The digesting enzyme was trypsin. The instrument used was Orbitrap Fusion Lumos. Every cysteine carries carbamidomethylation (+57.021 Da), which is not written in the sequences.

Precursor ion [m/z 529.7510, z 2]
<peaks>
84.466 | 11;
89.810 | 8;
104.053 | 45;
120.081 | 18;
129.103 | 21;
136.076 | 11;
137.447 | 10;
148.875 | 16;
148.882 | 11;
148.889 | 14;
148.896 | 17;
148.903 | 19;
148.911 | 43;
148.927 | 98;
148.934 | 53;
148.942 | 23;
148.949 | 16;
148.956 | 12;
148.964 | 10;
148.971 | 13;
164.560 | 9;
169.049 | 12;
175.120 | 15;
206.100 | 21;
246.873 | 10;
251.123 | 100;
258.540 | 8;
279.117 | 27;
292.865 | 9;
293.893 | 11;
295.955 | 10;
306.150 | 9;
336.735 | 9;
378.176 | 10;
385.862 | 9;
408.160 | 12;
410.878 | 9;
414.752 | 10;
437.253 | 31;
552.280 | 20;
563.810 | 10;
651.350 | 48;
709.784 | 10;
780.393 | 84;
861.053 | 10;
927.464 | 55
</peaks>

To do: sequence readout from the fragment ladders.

The neutral mass calculated from the precursor m/z 529.7510 and charge 2+ is 1057.487 Da.

The y series is read from the C-terminus and starts from water plus a proton (19.018):
y1 175.120: +156.102 = R
y3 437.253: +262.133 = possibly V + Y (order not shown)
y4 552.280: +115.027 = D
y5 651.350: +99.070 = V
y6 780.393: +129.043 = E
y7 927.464: +147.071 = F
Subtracting the last y ion from MH+: 131.03 = M

From a start of one proton (1.007), the b ions read from the N-terminal end:
b2 279.117: +278.110 = possibly D + Y, or F + M (order not shown)
b3 408.160: +129.043 = E

Partial sequence: MFEVD[gap 262.133]R.

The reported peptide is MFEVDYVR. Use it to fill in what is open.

Gap 262.133 -> YV (262.132)
Calculated mass 1057.490 Da; observed 1057.487 Da.

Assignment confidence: 0.99
Assignments:
104.053 → immonium M
120.081 → immonium F
136.076 → immonium Y
175.120 → y1
251.123 → a2
279.117 → b2
408.160 → b3
437.253 → y3
552.280 → y4
651.350 → y5
780.393 → y6
927.464 → y7